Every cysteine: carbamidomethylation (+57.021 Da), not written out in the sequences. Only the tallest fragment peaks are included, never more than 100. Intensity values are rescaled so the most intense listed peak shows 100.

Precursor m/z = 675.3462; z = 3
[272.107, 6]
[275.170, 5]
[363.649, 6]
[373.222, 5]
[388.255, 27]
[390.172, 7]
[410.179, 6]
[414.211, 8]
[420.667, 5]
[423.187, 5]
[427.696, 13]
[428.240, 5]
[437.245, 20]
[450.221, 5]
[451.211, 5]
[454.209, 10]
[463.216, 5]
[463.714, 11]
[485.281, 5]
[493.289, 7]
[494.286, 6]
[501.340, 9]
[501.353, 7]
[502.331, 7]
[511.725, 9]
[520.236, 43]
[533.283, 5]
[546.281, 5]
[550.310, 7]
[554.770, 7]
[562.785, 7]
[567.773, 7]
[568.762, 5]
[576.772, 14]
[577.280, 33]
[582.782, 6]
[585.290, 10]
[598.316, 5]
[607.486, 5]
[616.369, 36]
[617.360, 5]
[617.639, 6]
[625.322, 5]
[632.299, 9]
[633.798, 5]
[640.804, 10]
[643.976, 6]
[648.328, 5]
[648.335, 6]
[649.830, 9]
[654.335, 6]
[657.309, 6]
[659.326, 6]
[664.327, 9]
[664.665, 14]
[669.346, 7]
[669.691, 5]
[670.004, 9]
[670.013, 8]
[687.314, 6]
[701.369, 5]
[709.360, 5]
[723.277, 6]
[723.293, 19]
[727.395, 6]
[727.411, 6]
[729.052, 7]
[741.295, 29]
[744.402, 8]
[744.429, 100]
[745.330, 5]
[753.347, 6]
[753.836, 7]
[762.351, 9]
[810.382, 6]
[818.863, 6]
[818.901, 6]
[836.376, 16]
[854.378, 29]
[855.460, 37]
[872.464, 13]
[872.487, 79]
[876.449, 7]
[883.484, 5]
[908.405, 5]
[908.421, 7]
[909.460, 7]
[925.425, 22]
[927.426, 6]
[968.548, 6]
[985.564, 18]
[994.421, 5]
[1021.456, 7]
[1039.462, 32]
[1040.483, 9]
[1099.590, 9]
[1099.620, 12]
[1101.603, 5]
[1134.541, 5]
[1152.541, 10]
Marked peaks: 275.170: y2 +QK, 388.255: y3 +L, 501.340: y4 +L, 616.369: y5 +D, 744.429: y6 +Q, 872.487: y7 +Q, 985.564: y8 +L, 493.289: y8++, 1099.620: y9 +N, 550.310: y9++, 741.295: b6, 854.378: b7 +L, 427.696: b7++, 925.425: b8 +A, 463.216: b8++, 1039.462: b9 +N, 520.236: b9++, 1152.541: b10 +L, 576.772: b10++, 640.804: b11++ +Q, 762.351: b13++ +QD, 818.901: b14++ +L, 727.395: y6-NH3, 855.460: y7-NH3, 428.240: y7-NH3++, 968.548: y8-NH3, 723.293: b6-H2O, 836.376: b7-H2O, 908.405: b8-NH3, 454.209: b8-H2O++, 1021.456: b9-H2O, 511.725: b9-NH3++, 1134.541: b10-H2O, 567.773: b10-H2O++, 632.299: b11-NH3++, 753.347: b13-H2O++, 753.836: b13-NH3++, 810.382: b14-NH3++, 669.346: prec-H2O+++
Candidates, best first:
1) EQMHSQLANLQQDLLQK | 99%
Chemical formula: C85H142N26O29S | Bond coverage: 10 of 16 | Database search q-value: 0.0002 | Protein match: Chromosome partition protein Smc (NEF87_002809, A0ABY6HSN6) | Location: 73-89 | Protein's organism: Candidatus Lokiarchaeum | Observed mass: 2023.017 Da | Order taken from the database: E1-Q6, Q16-K17

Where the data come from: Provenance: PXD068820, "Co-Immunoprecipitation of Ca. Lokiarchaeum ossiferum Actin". Organism(s): Candidatus Lokiarchaeum ossiferum. Recorded for this sample: material: formaldehyde-crosslinked cell lysate; treatment: anti-Lokiactin antibody pull-down; extract: immunoprecipitation, on-bead digest. Protease: trypsin. Mass spectrometer: timsTOF HT.